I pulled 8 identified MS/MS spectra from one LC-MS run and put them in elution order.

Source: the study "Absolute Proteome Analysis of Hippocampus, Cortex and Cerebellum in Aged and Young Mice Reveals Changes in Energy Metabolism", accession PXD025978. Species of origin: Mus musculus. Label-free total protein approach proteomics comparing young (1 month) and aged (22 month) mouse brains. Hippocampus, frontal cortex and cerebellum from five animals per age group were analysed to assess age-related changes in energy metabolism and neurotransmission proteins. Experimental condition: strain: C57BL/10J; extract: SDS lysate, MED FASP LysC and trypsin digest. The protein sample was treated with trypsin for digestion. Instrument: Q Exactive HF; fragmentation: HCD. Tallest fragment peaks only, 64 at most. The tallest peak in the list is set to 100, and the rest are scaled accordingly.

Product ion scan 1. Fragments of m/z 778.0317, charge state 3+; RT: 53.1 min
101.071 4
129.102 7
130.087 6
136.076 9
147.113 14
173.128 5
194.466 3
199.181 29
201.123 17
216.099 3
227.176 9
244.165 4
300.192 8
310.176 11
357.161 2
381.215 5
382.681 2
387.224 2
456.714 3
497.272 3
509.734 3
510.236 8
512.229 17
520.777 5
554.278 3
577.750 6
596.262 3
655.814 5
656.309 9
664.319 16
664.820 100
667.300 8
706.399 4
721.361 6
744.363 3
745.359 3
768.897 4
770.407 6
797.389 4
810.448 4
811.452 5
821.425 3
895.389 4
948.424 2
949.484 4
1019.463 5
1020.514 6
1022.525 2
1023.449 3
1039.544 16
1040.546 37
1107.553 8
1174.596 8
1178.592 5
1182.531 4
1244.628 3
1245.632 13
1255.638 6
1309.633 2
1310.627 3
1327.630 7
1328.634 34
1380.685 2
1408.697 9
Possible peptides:
- [Acetyl]-MRHEAPMQMASAQDARFGQK - 99%
Theoretical neutral mass: 2331.0671 Da
Share of listed intensity explained: 20%
Protein's organism: Mus musculus
Residues the ladder does not order: M1-E4, A15-Q19
Assignments: 147.113 y1+, 706.399 y6+, 821.425 y7+, 949.484 y8+, 1020.514 y9+, 1107.553 y10+, 554.278 y10++, 1178.592 y11+, 1309.633 y12+, 596.262 b4+, 667.300 b5+, 382.681 b6++, 895.389 b7+, 1023.449 b8+, 512.229 b8++, 577.750 b9++, 129.102 y1-H2O+, 130.087 y1-NH3+, 101.071 imm Q, 1310.627 y12+ iso1
Probable co-eluting peptide: IIPGSRADFSEAYK (2+), giving 227.176 b2+, 310.176 y2+, 381.215 y3+, 810.448 b8+, 1244.628 b12+, 1327.630 y12+

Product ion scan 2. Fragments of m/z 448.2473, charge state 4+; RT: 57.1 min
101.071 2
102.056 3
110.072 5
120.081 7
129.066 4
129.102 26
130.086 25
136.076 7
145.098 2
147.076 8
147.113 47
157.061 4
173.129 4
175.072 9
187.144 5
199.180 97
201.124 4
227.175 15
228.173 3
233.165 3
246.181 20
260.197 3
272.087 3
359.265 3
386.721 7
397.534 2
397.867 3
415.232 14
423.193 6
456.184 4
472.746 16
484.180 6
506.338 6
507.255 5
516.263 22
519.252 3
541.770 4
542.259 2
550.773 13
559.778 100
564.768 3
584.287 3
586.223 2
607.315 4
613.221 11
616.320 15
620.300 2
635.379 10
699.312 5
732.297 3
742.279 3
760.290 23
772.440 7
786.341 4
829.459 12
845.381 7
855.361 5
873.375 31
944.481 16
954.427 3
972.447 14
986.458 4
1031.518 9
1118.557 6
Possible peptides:
- TLMHHIPEQTTQLLK - 90%
Theoretical neutral mass: 1788.9556 Da
Share of listed intensity explained: 16%
Protein's organism: Mus musculus
Residues the ladder does not order: T1-H5, I6-Q12
Assignments: 147.113 y1+, 260.197 y2+, 187.144 y3++, 620.300 b5+, 129.102 y1-H2O+, 130.086 y1-NH3+, 101.071 imm Q, 102.056 imm E, 110.072 imm H
Probable co-eluting peptide: LISSDGHEFIVK (3+), giving 227.175 b2+, 246.181 y2+, 359.265 y3+, 516.263 b5+, 635.379 y5+, 772.440 y6+, 829.459 y7+, 944.481 y8+, 986.458 b9+, 1031.518 y9+

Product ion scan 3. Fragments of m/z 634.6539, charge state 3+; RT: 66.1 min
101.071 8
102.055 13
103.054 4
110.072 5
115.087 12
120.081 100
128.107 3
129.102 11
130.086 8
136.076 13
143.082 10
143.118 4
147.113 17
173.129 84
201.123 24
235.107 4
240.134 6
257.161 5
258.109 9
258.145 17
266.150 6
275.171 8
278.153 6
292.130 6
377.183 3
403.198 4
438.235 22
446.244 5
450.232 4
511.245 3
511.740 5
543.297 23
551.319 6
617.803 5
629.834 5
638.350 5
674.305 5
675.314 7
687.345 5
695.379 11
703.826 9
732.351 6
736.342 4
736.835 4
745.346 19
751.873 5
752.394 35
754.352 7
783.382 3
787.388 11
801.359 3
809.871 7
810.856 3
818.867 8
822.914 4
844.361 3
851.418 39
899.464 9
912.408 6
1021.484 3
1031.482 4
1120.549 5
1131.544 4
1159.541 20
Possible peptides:
- SIGAAEDDRPYLAPPAMK - 99%
Theoretical neutral mass: 1900.9353 Da
Share of listed intensity explained: 42%
Protein's organism: Mus musculus
Residues the ladder does not order: S1-I2, D8-A13, P15-A16
Assignments: 147.113 y1+, 278.153 y2+, 446.244 y4+, 543.297 y5+, 629.834 y11++, 687.345 y12++, 751.873 y13++, 787.388 y14++, 822.914 y15++, 851.418 y16++, 201.123 b2+, 258.145 b3+, 129.102 y1-H2O+, 130.086 y1-NH3+, 240.134 b3-H2O+, 173.129 a2+, 266.150 internal-APP, 102.055 imm E, 136.076 imm Y

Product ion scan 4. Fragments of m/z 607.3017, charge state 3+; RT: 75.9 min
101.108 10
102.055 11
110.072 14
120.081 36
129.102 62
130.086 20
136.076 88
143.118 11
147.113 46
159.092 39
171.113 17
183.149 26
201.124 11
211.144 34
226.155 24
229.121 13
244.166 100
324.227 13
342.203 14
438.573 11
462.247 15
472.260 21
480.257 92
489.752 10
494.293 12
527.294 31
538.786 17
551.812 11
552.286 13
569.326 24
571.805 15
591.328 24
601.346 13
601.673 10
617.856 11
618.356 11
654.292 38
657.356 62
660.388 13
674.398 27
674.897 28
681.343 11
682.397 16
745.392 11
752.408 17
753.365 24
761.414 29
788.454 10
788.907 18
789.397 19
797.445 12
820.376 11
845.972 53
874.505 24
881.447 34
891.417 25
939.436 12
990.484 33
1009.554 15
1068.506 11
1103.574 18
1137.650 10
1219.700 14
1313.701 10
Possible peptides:
- LRAEGPQEWVFQECK - 90%
Theoretical neutral mass: 1818.8723 Da
Share of listed intensity explained: 25%
Protein's organism: Mus musculus
Residues the ladder does not order: L1-G5, P6-Q7, F11-C14
Assignments: 147.113 y1+, 654.292 y5+, 753.365 y6+, 939.436 y7+, 527.294 b5+, 752.408 b7+, 881.447 b8+, 129.102 y1-H2O+, 130.086 y1-NH3+, 101.108 imm K, 102.055 imm E, 120.081 imm F, 159.092 imm W
Probable co-eluting peptide: KPELVRSPMVPLPMPK (3+), giving 226.155 b2+, 244.166 y2+, 472.260 y4+, 682.397 y6+, 1009.554 y9+, 1137.650 b10+

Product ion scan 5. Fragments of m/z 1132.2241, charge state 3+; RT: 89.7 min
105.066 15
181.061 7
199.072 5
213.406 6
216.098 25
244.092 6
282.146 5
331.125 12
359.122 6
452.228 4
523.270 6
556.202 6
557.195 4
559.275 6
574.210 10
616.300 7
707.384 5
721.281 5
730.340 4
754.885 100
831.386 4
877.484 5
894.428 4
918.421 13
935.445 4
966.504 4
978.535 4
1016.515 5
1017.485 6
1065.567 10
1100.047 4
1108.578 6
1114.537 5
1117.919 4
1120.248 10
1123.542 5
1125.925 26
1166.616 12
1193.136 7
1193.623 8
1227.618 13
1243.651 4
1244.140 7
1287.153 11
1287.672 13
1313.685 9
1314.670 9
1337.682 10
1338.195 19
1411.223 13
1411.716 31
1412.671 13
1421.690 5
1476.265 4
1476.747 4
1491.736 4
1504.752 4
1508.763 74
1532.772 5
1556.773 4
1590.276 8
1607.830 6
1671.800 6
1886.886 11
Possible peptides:
- SQDGGEFTSTGLALASHQVPPSPLVSTNGPGEEK - 99%
Theoretical neutral mass: 3393.6325 Da
Share of listed intensity explained: 68%
Protein's organism: Mus musculus
Residues the ladder does not order: S1-Q2, G4-E6, G11-Q18, P23-L24, P30-K34
Assignments: 559.275 y5+, 616.300 y6+, 730.340 y7+, 831.386 y8+, 918.421 y9+, 1017.485 y10+, 1227.618 y12+, 1314.670 y13+, 1411.716 y14+, 1508.763 y15+, 754.885 y15++, 1607.830 y16+, 1193.136 y24++, 1243.651 y25++, 1287.153 y26++, 1337.682 y27++, 1411.223 y28++, 1532.772 y31++, 1590.276 y32++, 216.098 b2+, 331.125 b3+, 574.210 b6+, 721.281 b7+, 894.428 b18++, 1886.886 b19+, 1491.736 y15-NH3+, 199.072 b2-NH3+, 556.202 b6-H2O+, 935.445 b19-NH3++, 244.092 internal-QD, 282.146 internal-PPS, 359.122 internal-DGGE, 452.228 internal-SHQV, 1338.195 y27++ iso1

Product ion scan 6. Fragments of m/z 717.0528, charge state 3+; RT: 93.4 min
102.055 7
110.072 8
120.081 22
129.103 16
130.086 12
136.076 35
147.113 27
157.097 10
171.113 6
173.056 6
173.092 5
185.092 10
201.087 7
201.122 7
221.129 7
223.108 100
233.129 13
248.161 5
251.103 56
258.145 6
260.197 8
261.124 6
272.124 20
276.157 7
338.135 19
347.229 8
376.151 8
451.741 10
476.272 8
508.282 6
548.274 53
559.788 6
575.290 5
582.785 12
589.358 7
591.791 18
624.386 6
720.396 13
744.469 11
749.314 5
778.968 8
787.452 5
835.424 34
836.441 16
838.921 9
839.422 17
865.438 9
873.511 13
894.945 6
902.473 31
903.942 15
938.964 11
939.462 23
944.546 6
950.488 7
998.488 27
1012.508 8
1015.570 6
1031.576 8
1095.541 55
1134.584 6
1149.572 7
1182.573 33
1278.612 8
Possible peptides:
- SLRVPAYDLCSAESANLVLK - 99%
Theoretical neutral mass: 2148.1249 Da
Share of listed intensity explained: 26%
Protein's organism: Mus musculus
Residues the ladder does not order: S1-L2, R3-A6, S14-V18
Assignments: 147.113 y1+, 260.197 y2+, 744.469 y7+, 873.511 y8+, 944.546 y9+, 1031.576 y10+, 1134.584 y11+, 201.122 b2+, 624.386 b6+, 787.452 b7+, 902.473 b8+, 451.741 b8++, 1015.570 b9+, 508.282 b9++, 559.788 b10++, 129.103 y1-H2O+, 130.086 y1-NH3+, 838.921 y16-NH3++, 102.055 imm E, 136.076 imm Y, 839.422 y16-NH3++ iso1
Probable co-eluting peptide: SYSPYDMLESIK (2+), giving 251.103 b2+, 338.135 b3+, 347.229 y3+, 476.272 y4+, 589.358 y5+, 720.396 y6+, 835.424 y7+, 998.488 y8+, 1095.541 y9+, 1182.573 y10+

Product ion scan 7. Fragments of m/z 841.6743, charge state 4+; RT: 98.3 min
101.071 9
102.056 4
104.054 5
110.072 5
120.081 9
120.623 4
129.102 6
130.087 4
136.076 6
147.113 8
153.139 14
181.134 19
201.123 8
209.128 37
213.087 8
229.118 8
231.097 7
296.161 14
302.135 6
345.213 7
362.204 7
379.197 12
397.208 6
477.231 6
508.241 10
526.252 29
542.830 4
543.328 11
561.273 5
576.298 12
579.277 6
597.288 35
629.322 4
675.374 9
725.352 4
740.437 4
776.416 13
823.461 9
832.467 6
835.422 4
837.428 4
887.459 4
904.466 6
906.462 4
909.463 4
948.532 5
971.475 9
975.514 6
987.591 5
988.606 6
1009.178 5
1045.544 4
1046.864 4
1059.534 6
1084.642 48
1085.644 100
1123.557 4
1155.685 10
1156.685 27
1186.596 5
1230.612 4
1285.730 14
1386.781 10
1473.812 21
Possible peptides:
- ETIGDLTILNAQLRHGGTYTCMAQTVVDGASK - 90%
Theoretical neutral mass: 3362.6599 Da
Share of listed intensity explained: 20%
Protein's organism: Mus musculus
Residues the ladder does not order: E1-T2, I3-L6, T7-M22, G29-S31
Assignments: 147.113 y1+, 362.204 y4+, 477.231 y5+, 576.298 y6+, 675.374 y7+, 776.416 y8+, 904.466 y9+, 975.514 y10+, 231.097 b2+, 629.322 b6+, 1230.612 b23++, 129.102 y1-H2O+, 130.087 y1-NH3+, 887.459 y9-NH3+, 213.087 b2-H2O+, 102.056 a1+, 837.428 parent-NH3++++, 101.071 imm Q, 104.054 imm M, 110.072 imm H, 136.076 imm Y

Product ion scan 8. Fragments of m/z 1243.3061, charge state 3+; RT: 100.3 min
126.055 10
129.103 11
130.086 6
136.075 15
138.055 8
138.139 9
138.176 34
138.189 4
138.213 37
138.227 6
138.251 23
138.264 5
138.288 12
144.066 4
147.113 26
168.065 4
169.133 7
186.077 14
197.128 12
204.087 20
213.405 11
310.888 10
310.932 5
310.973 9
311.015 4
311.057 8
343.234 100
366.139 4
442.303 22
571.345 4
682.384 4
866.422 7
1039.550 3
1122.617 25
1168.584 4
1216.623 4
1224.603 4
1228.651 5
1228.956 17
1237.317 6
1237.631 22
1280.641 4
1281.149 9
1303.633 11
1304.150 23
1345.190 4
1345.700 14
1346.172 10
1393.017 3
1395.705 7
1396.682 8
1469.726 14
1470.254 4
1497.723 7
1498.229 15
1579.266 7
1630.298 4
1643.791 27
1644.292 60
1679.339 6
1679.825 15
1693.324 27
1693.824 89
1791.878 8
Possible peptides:
- LPILRSTPEDQILYQTERYNEETFGYEVPVK - 90%
Theoretical neutral mass: 3726.8781 Da
Share of listed intensity explained: 58%
Protein's organism: Mus musculus
Residues the ladder does not order: L1-D10, Q11-I12, L13-E21, F24-G25, P29-V30
Assignments: 147.113 y1+, 343.234 y3+, 442.303 y4+, 571.345 y5+, 1039.550 y9+, 1168.584 y10+, 1303.633 y21++, 1122.617 b10+, 682.384 b12++, 1280.641 b21++, 1345.190 b22++, 1395.705 b23++, 1497.723 b25++, 1579.266 b26++, 1643.791 b27++, 1693.324 b28++, 129.103 y1-H2O+, 130.086 y1-NH3+, 1693.824 y28-H2O++, 1237.317 parent-H2O+++, 1237.631 parent-NH3+++, 169.133 internal-VP-CO, 197.128 internal-VP, 136.075 imm Y, 1281.149 b21++ iso1, 1498.229 b25++ iso1, 1644.292 b27++ iso1